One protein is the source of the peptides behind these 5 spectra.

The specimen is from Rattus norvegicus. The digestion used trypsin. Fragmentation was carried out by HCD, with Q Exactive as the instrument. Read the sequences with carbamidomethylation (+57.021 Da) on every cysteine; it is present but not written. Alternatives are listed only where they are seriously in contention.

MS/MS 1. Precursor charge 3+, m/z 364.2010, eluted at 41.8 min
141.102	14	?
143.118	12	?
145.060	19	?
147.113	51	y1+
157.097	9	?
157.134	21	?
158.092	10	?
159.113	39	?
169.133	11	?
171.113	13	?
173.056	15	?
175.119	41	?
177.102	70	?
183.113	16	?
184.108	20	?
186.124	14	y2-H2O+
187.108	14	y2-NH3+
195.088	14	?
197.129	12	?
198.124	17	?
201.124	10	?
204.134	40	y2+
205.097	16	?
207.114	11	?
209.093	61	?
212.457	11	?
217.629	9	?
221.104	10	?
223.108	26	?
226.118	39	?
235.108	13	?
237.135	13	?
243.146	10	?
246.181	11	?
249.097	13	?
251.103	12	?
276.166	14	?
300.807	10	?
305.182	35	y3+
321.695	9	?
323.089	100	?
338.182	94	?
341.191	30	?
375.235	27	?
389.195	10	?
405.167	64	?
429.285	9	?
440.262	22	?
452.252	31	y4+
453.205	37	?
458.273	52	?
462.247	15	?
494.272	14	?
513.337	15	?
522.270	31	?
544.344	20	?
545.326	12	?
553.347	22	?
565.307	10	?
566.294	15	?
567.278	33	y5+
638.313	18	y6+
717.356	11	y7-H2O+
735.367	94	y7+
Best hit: LNKPADFTGK
Probability: 99%

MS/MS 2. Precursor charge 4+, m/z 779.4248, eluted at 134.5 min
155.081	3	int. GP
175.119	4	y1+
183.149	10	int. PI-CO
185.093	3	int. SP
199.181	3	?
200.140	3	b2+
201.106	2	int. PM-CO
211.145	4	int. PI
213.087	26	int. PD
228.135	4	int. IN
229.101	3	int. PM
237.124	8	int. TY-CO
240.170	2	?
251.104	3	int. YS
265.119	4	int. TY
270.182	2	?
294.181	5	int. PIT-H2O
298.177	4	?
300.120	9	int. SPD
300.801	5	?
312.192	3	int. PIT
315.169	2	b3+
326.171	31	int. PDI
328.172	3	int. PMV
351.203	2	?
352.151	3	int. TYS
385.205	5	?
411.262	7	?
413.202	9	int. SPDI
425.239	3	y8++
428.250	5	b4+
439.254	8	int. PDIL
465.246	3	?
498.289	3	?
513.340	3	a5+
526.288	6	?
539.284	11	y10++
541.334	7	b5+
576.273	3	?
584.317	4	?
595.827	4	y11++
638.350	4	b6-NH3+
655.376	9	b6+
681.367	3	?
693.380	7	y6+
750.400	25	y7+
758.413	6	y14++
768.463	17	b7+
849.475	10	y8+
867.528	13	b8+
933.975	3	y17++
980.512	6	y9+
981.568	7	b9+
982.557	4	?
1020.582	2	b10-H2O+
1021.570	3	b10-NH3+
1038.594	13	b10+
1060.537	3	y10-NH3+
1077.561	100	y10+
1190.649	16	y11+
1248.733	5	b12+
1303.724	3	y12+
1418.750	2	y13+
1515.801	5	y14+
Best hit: KADIINIVNGPITYSPDILPMVGPHQGVR
Probability: 99%

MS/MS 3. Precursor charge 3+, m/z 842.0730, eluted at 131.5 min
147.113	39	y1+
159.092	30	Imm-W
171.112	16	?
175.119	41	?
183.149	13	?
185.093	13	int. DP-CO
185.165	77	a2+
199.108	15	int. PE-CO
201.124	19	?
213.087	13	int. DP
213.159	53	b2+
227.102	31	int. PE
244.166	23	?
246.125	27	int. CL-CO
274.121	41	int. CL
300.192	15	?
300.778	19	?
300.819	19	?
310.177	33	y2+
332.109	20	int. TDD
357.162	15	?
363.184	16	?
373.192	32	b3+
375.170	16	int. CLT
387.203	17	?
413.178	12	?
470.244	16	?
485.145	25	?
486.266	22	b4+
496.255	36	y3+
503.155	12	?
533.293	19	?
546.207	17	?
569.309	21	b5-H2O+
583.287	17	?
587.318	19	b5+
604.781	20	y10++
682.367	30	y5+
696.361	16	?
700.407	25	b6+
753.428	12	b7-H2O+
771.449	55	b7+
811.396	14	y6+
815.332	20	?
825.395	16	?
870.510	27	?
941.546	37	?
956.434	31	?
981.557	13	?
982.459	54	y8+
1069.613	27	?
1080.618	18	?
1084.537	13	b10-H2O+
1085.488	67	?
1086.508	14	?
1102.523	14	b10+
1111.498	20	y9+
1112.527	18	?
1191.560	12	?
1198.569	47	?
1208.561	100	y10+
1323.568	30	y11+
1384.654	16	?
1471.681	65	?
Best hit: LVCLTLATDDVDPEGNESVWYK
Probability: 90%
Other contenders: LVCLTLATDNVDPEGNESVWYK at M+1, 5%

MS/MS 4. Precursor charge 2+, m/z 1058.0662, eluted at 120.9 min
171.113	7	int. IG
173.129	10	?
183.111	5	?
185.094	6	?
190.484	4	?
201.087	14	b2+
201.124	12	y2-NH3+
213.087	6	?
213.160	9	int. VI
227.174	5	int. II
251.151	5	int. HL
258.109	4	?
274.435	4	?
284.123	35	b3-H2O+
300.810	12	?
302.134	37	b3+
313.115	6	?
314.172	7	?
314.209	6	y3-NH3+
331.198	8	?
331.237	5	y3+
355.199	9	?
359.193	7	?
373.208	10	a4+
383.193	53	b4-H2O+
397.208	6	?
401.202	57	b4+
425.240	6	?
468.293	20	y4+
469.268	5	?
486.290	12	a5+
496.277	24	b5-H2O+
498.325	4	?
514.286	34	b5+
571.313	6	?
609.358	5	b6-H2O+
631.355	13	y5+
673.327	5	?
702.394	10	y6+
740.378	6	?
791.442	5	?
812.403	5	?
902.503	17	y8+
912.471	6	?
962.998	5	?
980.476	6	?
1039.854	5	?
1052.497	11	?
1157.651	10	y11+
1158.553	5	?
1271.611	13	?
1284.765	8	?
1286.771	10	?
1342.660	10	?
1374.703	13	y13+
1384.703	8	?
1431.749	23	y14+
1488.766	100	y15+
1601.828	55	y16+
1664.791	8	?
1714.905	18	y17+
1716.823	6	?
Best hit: AETVIIGGGCVGVSLAYHLAK
Probability: 99%

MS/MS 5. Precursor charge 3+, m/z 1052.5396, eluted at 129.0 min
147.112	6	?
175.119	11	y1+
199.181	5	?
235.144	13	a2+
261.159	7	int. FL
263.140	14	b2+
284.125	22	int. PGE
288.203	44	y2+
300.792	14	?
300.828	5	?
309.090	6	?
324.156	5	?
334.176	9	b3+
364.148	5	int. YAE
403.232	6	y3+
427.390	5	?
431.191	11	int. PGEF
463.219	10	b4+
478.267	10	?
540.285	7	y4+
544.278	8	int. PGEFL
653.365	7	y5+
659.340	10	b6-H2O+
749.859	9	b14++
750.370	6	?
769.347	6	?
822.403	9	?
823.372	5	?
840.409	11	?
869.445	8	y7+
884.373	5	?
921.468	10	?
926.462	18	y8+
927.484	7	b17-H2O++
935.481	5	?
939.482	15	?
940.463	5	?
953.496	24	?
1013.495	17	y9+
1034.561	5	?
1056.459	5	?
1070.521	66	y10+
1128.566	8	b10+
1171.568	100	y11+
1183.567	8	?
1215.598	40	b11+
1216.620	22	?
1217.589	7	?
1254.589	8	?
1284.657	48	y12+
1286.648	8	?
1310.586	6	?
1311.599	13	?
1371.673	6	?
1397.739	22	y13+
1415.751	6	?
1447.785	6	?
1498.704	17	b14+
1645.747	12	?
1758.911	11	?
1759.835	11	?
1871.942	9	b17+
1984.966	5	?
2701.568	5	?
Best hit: VYAELTVSHQSPGEFLLITGSGSELHDLR
Probability: 99%

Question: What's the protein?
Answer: Dimethylglycine dehydrogenase, mitochondrial (Dmgdh, Q63342).

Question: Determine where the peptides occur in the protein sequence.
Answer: AETVIIGGGCVGVSLAYHLAK (43-63), KADIINIVNGPITYSPDILPMVGPHQGVR (354-382), VYAELTVSHQSPGEFLLITGSGSELHDLR (570-598), LNKPADFTGK (741-750), LVCLTLATDDVDPEGNESVWYK (765-786).

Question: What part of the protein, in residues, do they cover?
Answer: 111 of its 857 residues (13%).